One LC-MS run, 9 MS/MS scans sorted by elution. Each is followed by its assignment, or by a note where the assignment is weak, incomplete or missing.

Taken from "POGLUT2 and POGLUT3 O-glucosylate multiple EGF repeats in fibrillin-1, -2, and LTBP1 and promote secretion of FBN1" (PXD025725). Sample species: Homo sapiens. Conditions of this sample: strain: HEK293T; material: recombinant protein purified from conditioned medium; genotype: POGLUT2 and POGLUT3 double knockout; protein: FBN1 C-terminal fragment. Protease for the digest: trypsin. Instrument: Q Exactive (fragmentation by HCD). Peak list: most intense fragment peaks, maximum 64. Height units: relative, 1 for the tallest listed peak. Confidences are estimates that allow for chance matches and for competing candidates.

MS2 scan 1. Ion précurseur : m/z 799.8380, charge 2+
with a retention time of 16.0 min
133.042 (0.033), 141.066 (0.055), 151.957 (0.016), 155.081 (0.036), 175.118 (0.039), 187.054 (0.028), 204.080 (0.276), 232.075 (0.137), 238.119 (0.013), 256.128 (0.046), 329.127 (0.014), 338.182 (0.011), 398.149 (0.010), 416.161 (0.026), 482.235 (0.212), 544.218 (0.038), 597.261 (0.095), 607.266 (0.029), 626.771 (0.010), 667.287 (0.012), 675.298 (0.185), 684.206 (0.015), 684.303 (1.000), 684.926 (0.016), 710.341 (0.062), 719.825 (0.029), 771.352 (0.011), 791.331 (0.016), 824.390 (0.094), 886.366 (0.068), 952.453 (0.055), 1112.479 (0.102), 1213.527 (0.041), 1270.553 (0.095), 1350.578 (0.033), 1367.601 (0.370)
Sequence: C[Carbamidomethyl]APGTC[Carbamidomethyl]QNLDGSYR
Probability correct: 99%
Peak assignments: y1 (175.12), y2 (338.18), y4 (482.24), y5 (597.26), y6 (710.34), y7 (824.39), y8 (952.45), y9 (1112.48), y10 (1213.53), y10²⁺ (607.27), y11 (1270.55), y12 (1367.60), y12²⁺ (684.30), y13²⁺ (719.83), b2 (232.08), b3 (329.13), y11-H2O²⁺ (626.77), y12-NH3 (1350.58), y12-H2O²⁺ (675.30), a1 (133.04), a2 (204.08), precursor-NH3²⁺ (791.33), int(PG) (155.08), int(PGT-H2O) (238.12), int(PGT) (256.13), int(PGTC[Carbamidomethyl]) (416.16), int(PGTC[Carbamidomethyl]Q) (544.22)

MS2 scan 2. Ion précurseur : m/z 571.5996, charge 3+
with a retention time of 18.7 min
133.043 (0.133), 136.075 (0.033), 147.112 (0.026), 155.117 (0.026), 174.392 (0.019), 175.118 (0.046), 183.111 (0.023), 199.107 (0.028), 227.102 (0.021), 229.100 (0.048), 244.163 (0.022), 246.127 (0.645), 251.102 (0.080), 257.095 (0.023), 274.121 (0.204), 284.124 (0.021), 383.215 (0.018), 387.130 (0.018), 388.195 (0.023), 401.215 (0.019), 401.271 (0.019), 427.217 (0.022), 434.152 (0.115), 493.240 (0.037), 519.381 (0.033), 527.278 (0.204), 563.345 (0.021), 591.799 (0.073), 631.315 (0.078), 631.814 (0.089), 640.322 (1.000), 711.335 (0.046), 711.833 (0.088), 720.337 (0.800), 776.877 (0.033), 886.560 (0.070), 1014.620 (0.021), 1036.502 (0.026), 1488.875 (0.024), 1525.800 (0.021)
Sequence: C[Carbamidomethyl]LC[Carbamidomethyl]PEGFSLSSSGRR
Probability correct: 90%
Peak assignments: y1 (175.12), y10²⁺ (527.28), y11²⁺ (591.80), y12²⁺ (640.32), y12³⁺ (427.22), y13²⁺ (720.34), y14²⁺ (776.88), b2 (274.12), b3 (434.15), y10-NH3 (1036.50), y12-NH3²⁺ (631.81), y13-H2O²⁺ (711.34), y13-NH3²⁺ (711.83), a1 (133.04), a2 (246.13), int(PE-CO) (199.11), int(PE) (227.10), int(PEG) (284.12), int(C[Carbamidomethyl]PE) (387.13), int(SSGR) (388.20)

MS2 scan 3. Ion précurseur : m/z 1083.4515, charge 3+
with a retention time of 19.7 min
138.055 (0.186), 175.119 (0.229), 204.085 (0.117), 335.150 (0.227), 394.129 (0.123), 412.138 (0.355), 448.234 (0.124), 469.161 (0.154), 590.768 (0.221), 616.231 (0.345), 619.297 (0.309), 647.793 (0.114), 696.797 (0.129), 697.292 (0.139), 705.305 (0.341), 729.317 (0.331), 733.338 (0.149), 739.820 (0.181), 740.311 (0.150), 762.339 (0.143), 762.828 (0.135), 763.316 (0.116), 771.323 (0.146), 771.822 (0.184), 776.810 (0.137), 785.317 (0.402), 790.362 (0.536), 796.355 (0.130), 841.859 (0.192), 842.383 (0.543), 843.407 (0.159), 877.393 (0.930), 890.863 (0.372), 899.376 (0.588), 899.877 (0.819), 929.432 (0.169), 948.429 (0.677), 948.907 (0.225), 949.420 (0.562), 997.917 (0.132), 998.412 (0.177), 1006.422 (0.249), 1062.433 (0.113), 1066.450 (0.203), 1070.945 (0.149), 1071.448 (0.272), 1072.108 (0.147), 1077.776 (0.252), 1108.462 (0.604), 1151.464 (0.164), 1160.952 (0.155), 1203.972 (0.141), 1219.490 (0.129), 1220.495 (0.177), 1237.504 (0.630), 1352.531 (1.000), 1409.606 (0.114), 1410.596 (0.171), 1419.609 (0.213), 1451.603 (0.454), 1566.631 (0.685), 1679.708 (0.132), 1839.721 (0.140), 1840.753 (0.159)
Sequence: C[Carbamidomethyl]NHGFILSHNNDC[Carbamidomethyl]IDVDEC[Carbamidomethyl]ASGNGNLC[Carbamidomethyl]R
Probability correct: 99%
Peak assignments: y1 (175.12), y2 (335.15), y3 (448.23), y5 (619.30), y6 (733.34), y7 (790.36), y8 (877.39), y9 (948.43), y10 (1108.46), y11 (1237.50), y12 (1352.53), y13 (1451.60), y14 (1566.63), y15 (1679.71), y16 (1839.72), y21²⁺ (1203.97), b3 (412.14), b4 (469.16), b5 (616.23), b6 (729.32), b8 (929.43), b10²⁺ (590.77), b11²⁺ (647.79), b12 (1409.61), b12²⁺ (705.31), b13²⁺ (785.32), b14²⁺ (841.86), b15²⁺ (899.38), b16²⁺ (948.91), b17²⁺ (1006.42), b18²⁺ (1070.95), y11-H2O (1219.49), y20-H2O²⁺ (1151.46), y25-NH3²⁺ (1410.60), b3-H2O (394.13), b12-NH3²⁺ (696.80), b13-NH3²⁺ (776.81), b15-NH3²⁺ (890.86), b17-NH3²⁺ (997.92), b18-NH3²⁺ (1062.43), precursor-NH3³⁺ (1077.78), b12-NH3²⁺ 13C (697.29), b15²⁺ 13C (899.88), b17-NH3²⁺ 13C (998.41), b18²⁺ 13C (1071.45), y11-H2O 13C (1220.50)

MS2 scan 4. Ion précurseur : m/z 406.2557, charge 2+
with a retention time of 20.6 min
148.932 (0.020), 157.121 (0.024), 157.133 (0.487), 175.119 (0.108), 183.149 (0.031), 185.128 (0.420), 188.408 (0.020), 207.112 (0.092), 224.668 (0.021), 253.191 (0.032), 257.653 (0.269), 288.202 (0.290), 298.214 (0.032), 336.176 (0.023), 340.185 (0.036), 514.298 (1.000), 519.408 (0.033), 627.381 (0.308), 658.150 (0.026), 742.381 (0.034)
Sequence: ALLPELR
Probability correct: 90%
Peak assignments: y1 (175.12), y2 (288.20), y4 (514.30), y4²⁺ (257.65), y5 (627.38), b2 (185.13), b3 (298.21), a2 (157.13), int(LPE) (340.19)

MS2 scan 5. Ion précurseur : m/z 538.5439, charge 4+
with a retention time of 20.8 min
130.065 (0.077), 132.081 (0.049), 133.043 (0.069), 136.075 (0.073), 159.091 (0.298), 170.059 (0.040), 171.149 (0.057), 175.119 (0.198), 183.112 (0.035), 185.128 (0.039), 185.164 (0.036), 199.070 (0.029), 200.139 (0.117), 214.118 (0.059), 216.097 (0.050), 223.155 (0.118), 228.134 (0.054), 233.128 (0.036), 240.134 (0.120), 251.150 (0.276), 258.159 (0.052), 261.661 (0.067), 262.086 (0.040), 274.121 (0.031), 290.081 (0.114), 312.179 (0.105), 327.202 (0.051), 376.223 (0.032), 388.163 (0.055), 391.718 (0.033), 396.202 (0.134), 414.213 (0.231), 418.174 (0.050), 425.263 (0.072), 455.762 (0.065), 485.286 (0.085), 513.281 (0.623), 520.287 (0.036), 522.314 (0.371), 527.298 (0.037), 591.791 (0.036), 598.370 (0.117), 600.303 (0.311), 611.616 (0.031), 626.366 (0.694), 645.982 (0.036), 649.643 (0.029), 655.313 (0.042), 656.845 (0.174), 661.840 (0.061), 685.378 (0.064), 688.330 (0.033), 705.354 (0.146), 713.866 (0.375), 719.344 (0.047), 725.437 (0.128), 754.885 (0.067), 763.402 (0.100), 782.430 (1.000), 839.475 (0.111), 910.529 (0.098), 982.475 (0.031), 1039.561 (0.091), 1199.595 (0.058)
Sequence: HLYVLVNLC[Carbamidomethyl]EKPYPLHR
Probability correct: 99%
Peak assignments: y1 (175.12), y2 (312.18), y3 (425.26), y4 (522.31), y4²⁺ (261.66), y5 (685.38), y6 (782.43), y6²⁺ (391.72), y7 (910.53), y7²⁺ (455.76), y8 (1039.56), y8²⁺ (520.29), y9 (1199.60), y9²⁺ (600.30), y10²⁺ (656.85), y11²⁺ (713.87), y12²⁺ (763.40), b2 (251.15), b3 (414.21), b4 (513.28), b5 (626.37), b6 (725.44), b7 (839.48), y9-NH3²⁺ (591.79), y11-NH3²⁺ (705.35), y12-NH3²⁺ (754.89), b3-H2O (396.20), a2 (223.16), a4 (485.29), a5 (598.37), int(NL-CO) (200.14), int(VN) (214.12), int(NL) (228.13), int(C[Carbamidomethyl]E-CO) (262.09), int(LC[Carbamidomethyl]) (274.12), int(C[Carbamidomethyl]E) (290.08), int(LVN) (327.20), int(LYV) (376.22), int(NLC[Carbamidomethyl]) (388.16), int(C[Carbamidomethyl]EK) (418.17), immonium C(cam) (133.04), immonium Y (136.08)

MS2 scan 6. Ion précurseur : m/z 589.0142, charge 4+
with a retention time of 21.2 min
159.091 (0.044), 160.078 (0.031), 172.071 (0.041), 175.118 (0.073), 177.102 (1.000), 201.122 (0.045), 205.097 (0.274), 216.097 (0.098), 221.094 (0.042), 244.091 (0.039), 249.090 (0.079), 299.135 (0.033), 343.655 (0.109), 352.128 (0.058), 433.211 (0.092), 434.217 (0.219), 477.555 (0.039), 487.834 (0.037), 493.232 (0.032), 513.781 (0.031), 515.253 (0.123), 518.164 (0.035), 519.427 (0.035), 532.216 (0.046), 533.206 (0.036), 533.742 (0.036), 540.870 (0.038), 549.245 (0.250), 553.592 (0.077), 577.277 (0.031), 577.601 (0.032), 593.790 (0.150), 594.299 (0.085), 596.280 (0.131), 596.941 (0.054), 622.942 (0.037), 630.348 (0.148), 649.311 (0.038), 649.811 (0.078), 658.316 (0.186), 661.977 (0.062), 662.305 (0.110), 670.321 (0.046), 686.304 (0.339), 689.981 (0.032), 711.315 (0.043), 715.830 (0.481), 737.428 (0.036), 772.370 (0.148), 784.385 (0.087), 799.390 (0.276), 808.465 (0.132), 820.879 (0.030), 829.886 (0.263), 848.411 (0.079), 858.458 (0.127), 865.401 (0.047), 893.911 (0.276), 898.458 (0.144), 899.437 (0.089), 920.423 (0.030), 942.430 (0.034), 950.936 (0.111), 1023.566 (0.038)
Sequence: GFM[Oxidation]TNGADIDEC[Carbamidomethyl]KVIHDVC[Carbamidomethyl]R
Probability correct: 99%
Peak assignments: y1 (175.12), y3 (434.22), y4 (549.25), y5 (686.30), y5²⁺ (343.66), y6 (799.39), y7 (898.46), y8²⁺ (513.78), y9²⁺ (593.79), y10²⁺ (658.32), y11²⁺ (715.83), y11³⁺ (477.56), y12²⁺ (772.37), y12³⁺ (515.25), y13²⁺ (829.89), y13³⁺ (553.59), y14²⁺ (865.40), y14³⁺ (577.28), y15²⁺ (893.91), y15³⁺ (596.28), y16²⁺ (950.94), b2 (205.10), b3 (352.13), y4-NH3 (532.22), y10-H2O²⁺ (649.31), y10-NH3²⁺ (649.81), y13-H2O²⁺ (820.88), y16-NH3²⁺ (942.43), a2 (177.10), int(NG) (172.07), int(TN) (216.10), int(M[Oxidation]T-CO) (221.09), int(GAD) (244.09), int(M[Oxidation]T) (249.09), int(DEC[Carbamidomethyl]K) (533.21)

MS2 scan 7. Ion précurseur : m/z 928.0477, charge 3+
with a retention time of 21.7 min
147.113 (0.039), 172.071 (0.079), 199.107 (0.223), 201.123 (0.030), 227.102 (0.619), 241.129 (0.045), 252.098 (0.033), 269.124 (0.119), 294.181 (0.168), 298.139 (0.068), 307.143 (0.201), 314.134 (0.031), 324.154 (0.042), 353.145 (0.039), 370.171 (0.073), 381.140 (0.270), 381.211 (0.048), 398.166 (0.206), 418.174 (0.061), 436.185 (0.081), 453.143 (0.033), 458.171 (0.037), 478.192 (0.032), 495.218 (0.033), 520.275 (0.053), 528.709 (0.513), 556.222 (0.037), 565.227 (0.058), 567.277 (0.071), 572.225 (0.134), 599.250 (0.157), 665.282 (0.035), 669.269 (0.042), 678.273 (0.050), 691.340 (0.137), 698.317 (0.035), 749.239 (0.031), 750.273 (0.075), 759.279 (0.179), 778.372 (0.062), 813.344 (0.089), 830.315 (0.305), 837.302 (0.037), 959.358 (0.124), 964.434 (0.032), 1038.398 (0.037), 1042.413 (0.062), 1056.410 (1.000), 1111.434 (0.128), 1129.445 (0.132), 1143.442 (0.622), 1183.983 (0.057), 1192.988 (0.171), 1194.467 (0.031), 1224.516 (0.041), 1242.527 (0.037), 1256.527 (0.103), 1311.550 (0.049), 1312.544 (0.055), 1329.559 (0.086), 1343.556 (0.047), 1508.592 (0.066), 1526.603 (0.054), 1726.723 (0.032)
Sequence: GNPEPPVSGEMDDNSLSPEAC[Carbamidomethyl]YEC[Carbamidomethyl]K
Probability correct: 99%
Peak assignments: y1 (147.11), y2 (307.14), y3 (436.19), y4 (599.25), y5 (759.28), y6 (830.32), y7 (959.36), y8 (1056.41), y8²⁺ (528.71), y9 (1143.44), y9²⁺ (572.23), y10 (1256.53), y11 (1343.56), y21²⁺ (1192.99), b2 (172.07), b3 (269.12), b4 (398.17), b5 (495.22), b7 (691.34), b8 (778.37), b10 (964.43), b15 (1526.60), b17 (1726.72), y3-H2O (418.17), y8-H2O (1038.40), y21-H2O²⁺ (1183.98), b3-NH3 (252.10), b4-NH3 (381.14), b5-NH3 (478.19), b15-H2O (1508.59), a3 (241.13), a4 (370.17), int(PE-CO) (199.11), int(SL) (201.12), int(PE) (227.10), int(PPV) (294.18), int(PEA) (298.14), int(SPE) (314.13), int(PEP) (324.15), int(PPVS) (381.21), int(C[Carbamidomethyl]YE) (453.14), int(PEAC[Carbamidomethyl]) (458.17), int(PEPPV) (520.28), int(PPVSGE) (567.28), int(PEAC[Carbamidomethyl]YE) (750.27)

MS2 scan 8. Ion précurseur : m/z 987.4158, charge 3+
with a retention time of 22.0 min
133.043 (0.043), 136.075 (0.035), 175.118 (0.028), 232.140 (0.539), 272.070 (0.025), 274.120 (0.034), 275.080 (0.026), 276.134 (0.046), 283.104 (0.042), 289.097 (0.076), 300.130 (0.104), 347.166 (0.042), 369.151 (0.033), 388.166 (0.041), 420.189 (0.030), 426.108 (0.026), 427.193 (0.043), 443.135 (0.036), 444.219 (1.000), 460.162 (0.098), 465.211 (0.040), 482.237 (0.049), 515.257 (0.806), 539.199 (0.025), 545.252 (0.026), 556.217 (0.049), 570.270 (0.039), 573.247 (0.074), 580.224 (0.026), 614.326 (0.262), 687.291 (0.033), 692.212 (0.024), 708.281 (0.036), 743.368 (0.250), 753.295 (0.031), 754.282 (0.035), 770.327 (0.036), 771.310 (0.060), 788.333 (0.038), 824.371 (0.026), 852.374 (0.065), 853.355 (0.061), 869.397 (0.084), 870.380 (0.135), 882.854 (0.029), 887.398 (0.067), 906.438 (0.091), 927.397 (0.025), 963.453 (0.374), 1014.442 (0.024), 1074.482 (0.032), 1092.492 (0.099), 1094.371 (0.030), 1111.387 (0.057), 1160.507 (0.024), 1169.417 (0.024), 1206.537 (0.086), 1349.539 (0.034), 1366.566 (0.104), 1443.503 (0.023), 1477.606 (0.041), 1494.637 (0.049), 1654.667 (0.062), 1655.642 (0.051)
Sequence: NGQC[Carbamidomethyl]INTVGSFQC[Carbamidomethyl]QC[Carbamidomethyl]NEGYEVAPDGR
Probability correct: 99%
Peak assignments: y1 (175.12), y2 (232.14), y3 (347.17), y4 (444.22), y5 (515.26), y6 (614.33), y7 (743.37), y8 (906.44), y9 (963.45), y9²⁺ (482.24), y10 (1092.49), y11 (1206.54), y12 (1366.57), y13 (1494.64), y14 (1654.67), b3 (300.13), b4 (460.16), b5 (573.25), b6 (687.29), b7 (788.33), b8 (887.40), y4-NH3 (427.19), y10-H2O (1074.48), y12-NH3 (1349.54), y13-NH3 (1477.61), y15-H2O²⁺ (882.85), b3-NH3 (283.10), b4-NH3 (443.14), b5-NH3 (556.22), b7-H2O (770.33), b7-NH3 (771.31), b8-H2O (869.40), b8-NH3 (870.38), b9-NH3 (927.40), b10-NH3 (1014.44), b11-H2O (1160.51), a5 (545.25), int(C[Carbamidomethyl]I) (274.12), int(C[Carbamidomethyl]N) (275.08), int(FQ) (276.13), int(QC[Carbamidomethyl]) (289.10), int(C[Carbamidomethyl]IN) (388.17), int(GSFQ) (420.19), immonium C(cam) (133.04), immonium Y (136.08)

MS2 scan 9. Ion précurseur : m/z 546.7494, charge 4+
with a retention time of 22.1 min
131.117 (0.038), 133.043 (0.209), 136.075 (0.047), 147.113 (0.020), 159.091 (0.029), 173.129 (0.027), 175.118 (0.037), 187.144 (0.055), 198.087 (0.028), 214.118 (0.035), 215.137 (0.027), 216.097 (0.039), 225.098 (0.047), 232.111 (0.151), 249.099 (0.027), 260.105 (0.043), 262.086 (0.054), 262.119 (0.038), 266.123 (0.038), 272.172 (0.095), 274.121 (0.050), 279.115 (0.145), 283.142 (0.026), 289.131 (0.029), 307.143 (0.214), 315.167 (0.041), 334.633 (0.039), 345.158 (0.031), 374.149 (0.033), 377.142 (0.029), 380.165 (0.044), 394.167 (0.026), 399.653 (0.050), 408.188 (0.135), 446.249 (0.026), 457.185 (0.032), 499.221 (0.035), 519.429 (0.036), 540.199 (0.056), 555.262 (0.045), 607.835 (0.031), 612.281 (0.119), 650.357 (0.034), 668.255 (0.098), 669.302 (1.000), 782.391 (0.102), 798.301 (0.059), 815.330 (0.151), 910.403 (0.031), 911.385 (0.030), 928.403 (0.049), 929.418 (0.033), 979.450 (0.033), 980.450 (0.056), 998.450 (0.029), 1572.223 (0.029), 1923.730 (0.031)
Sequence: QHNC[Carbamidomethyl]QFLC[Carbamidomethyl]VNTIGGFTC[Carbamidomethyl]K
Probability correct: 50%
Other possibilities: QHNC[Carbamidomethyl]QFLC[Carbamidomethyl]VNTLGGFTC[Carbamidomethyl]K, 50%
Peak assignments (first sequence): y1 (147.11), y2 (307.14), y3 (408.19), y4 (555.26), y5 (612.28), y6 (669.30), y7 (782.39), b2 (266.12), b3 (380.17), b4 (540.20), b5 (668.26), b5²⁺ (334.63), b6 (815.33), b7 (928.40), y2-H2O (289.13), y9-H2O (979.45), y9-NH3 (980.45), b2-NH3 (249.10), b4-NH3²⁺ (262.09), b6-NH3 (798.30), b6-NH3²⁺ (399.65), b7-H2O (910.40), b7-NH3 (911.39), int(TI-CO) (187.14), int(NT-H2O) (198.09), int(VN) (214.12), int(TI) (215.14), int(NT) (216.10), int(C[Carbamidomethyl]V-CO) (232.11), int(C[Carbamidomethyl]V) (260.11), int(GGF) (262.12), int(LC[Carbamidomethyl]) (274.12), int(VNT) (315.17), int(C[Carbamidomethyl]VN) (374.15), immonium C(cam) (133.04)